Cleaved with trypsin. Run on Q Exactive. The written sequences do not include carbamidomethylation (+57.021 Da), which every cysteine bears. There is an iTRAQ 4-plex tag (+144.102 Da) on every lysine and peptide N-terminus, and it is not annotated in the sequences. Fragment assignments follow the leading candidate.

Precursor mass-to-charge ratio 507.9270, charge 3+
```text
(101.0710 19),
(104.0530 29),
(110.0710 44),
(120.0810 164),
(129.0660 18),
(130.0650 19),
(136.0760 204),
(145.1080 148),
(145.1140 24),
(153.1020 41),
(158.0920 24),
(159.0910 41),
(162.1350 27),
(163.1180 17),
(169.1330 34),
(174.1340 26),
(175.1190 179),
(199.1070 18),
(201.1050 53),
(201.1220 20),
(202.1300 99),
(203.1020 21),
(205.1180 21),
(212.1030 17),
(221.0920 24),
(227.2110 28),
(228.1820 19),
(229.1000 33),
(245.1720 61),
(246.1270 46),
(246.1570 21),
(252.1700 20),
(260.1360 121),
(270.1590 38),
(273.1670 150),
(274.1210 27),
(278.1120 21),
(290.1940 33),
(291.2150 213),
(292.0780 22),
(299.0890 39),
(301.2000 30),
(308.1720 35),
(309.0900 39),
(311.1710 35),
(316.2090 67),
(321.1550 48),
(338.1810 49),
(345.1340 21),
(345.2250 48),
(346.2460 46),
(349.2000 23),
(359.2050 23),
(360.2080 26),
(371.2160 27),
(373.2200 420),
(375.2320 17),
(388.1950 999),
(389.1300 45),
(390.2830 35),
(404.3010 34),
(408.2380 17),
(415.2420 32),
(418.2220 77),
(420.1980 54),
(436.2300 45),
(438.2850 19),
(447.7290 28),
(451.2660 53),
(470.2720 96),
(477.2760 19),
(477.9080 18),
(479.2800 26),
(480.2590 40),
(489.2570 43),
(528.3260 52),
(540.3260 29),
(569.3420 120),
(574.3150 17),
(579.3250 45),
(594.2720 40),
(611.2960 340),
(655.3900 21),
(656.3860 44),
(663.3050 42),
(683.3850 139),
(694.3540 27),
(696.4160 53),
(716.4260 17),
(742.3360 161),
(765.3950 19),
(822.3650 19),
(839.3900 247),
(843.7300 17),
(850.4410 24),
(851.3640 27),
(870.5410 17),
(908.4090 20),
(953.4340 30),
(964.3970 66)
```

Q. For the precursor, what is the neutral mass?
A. 1520.759 Da, the result of (m/z minus 1.00728) times 3.

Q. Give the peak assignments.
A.
m/z 104.0530: Imm-M
m/z 136.0760: Imm-Y
m/z 145.1080: tag ion
m/z 158.0920: y1-NH3
m/z 175.1190: y1
m/z 260.1360: b1
m/z 311.1710: int PVN
m/z 321.1550: y2-NH3
m/z 338.1810: y2
m/z 345.2250: a2
m/z 373.2200: b2
m/z 389.1300: int PMC
m/z 420.1980: y6 2+
m/z 451.2660: y3
m/z 470.2720: b3
m/z 569.3420: b4
m/z 594.2720: y4-NH3
m/z 611.2960: y4
m/z 655.3900: a5
m/z 683.3850: b5
m/z 742.3360: y5
m/z 822.3650: y6-NH3
m/z 839.3900: y6
m/z 953.4340: y7

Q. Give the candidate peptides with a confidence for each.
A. DIPVNPMCIYR
Confidence: 0.99

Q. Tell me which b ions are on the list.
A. b1, b2, b3, b4 and b5.

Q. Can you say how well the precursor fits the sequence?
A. The deviation from the calculated m/z of 507.9273 is -0.6 ppm.